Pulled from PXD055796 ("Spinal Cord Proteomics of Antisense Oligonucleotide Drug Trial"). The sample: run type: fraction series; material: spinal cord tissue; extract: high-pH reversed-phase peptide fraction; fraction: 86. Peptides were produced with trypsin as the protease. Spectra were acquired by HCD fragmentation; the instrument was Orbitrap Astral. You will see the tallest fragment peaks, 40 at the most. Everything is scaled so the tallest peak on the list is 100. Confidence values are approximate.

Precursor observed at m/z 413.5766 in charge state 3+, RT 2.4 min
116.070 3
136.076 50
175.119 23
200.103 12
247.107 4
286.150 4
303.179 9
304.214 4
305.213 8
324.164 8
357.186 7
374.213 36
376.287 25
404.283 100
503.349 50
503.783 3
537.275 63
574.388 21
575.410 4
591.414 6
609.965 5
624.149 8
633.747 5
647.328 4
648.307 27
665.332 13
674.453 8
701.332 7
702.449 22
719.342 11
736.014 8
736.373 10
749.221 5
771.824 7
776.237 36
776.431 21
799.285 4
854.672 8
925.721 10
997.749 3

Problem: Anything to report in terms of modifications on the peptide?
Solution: Yes. On the peptide: a TMTpro tag on the N-terminus.

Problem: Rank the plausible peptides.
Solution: (tmtpro)-VVAQYAQR
Confidence: 99%
Next best: none in contention

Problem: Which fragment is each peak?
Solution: 404.283 b1, 537.275 y4, 503.349 b2, 136.076 Y immonium, 374.213 y3, 648.307 y5-NH3, 376.287 a1, 175.119 y1, 702.449 b4, 574.388 b3, 665.332 y5, 200.103 internal AQ, 719.342 y6-NH3, 736.373 y6, 303.179 y2, 674.453 a4, 305.213 tag ion, 357.186 y3-NH3, 286.150 y2-NH3

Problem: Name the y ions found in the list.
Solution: y1, y2, y3, y4, y5 and y6.

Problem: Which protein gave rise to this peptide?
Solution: Superkiller complex protein 3 (SKIC3, Q6PGP7), residues 1202 to 1209.

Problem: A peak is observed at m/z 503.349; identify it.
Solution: m/z 503.349 = b2; the first 2 residues (VV), charge 1+.